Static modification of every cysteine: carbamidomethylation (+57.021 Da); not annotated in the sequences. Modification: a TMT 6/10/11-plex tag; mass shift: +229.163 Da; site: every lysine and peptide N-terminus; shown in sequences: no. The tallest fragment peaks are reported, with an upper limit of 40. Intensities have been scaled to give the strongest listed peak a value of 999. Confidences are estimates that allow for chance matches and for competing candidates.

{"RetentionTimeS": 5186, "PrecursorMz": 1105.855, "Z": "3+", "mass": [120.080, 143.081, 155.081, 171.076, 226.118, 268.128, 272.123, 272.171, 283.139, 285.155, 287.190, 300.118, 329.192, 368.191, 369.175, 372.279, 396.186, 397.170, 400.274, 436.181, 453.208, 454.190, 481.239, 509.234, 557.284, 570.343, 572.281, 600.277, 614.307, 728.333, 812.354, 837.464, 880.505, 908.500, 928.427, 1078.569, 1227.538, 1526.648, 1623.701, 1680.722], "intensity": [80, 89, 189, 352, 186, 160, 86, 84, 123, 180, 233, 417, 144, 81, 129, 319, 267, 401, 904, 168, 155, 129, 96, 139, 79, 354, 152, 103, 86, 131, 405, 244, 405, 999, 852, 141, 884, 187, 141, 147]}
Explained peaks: {"y2 +PR": 272.17, "y3 +G": 329.19, "y5 +PM": 557.28, "y6 +G": 614.31, "y10": 928.43, "y13 +P(ox)GE": 1227.54, "y16 +P(ox)GE": 1526.65, "y17 +P": 1623.70, "y17^2": 812.35, "y18 +G": 1680.72, "b1 +G": 287.19, "b2 +L": 400.27, "b4 +P(ox)G": 570.34, "b7 +PP(ox)G": 837.46, "b8 +A": 908.50, "b10 +P(ox)G": 1078.57, "a2": 372.28, "a8": 880.51, "internal-P(ox)G-28": 143.08, "internal-GP": 155.08, "internal-P(ox)G": 171.08, "internal-PQ": 226.12, "internal-P(ox)GP": 268.13, "internal-GPQ": 283.14, "internal-P(ox)GE": 300.12, "internal-P(ox)GPQ": 396.19, "internal-PP(ox)GE": 397.17, "internal-P(ox)GPQG": 453.21, "internal-P(ox)GPP(ox)GA": 509.23, "internal-P(ox)GPQGF": 600.28, "imm. F": 120.08}
Possible identities:
* GLP(ox)GPP(ox)GAP(ox)GPQGFQGPP(ox)GEP(ox)GEP(ox)GGSGPMGPR [0.35]

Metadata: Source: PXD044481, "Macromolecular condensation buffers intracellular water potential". Organism(s): Mus musculus. The sample: material: primary lung fibroblasts; tmt channels: control, hypoosmotic, hyperosmotic, low temperature, high temperature (duplicates) mixed in one run. Enzymatic digestion was performed using trypsin. Acquisition: HCD on Q Exactive.